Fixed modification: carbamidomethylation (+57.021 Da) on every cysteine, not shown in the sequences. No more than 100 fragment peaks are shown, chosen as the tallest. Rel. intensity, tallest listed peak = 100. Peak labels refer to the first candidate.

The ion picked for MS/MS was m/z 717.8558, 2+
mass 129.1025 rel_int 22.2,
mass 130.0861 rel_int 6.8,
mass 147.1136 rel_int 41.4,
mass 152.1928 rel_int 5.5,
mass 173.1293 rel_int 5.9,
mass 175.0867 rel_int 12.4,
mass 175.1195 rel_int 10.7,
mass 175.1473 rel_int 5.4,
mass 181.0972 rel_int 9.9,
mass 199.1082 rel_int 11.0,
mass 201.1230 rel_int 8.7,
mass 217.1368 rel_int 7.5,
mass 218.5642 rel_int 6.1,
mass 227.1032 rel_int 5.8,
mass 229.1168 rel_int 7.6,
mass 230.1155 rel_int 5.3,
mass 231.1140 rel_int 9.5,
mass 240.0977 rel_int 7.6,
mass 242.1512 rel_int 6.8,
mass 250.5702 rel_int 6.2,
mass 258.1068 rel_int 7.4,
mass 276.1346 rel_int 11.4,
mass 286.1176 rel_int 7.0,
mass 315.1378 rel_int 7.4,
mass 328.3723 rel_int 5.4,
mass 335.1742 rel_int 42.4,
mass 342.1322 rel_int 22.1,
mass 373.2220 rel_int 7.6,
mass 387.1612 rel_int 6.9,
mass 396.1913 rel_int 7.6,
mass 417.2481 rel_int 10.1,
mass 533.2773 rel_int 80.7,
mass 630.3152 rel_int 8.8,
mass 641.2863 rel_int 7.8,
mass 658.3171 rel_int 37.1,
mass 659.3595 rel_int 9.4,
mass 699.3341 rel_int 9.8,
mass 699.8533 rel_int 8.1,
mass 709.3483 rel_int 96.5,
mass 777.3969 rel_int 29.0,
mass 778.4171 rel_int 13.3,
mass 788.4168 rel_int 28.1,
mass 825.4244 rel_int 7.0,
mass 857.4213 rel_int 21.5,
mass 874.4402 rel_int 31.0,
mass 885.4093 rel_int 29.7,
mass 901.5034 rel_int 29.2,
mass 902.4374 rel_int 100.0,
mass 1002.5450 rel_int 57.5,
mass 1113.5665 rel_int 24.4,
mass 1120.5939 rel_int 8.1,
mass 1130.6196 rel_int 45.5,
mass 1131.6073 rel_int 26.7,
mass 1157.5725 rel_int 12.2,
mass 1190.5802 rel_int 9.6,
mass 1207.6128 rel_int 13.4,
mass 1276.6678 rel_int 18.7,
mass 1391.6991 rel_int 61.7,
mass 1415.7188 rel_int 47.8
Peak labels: none made
Peptide call: unknown
Precursor neutral mass: 1433.697 Da

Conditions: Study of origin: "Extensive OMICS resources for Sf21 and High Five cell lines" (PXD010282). The study covers Spodoptera frugiperda and Trichoplusia ni. Conditions of this sample: strain: High Five; material: cells; extract: tryptic peptides, high pH reversed-phase prefractionated; method: MaxQuant Andromeda peak list, HCD FTMS. The proteins had been digested by trypsin. Where isotope peaks gave a fragment's charge, it was converted to its singly charged m/z.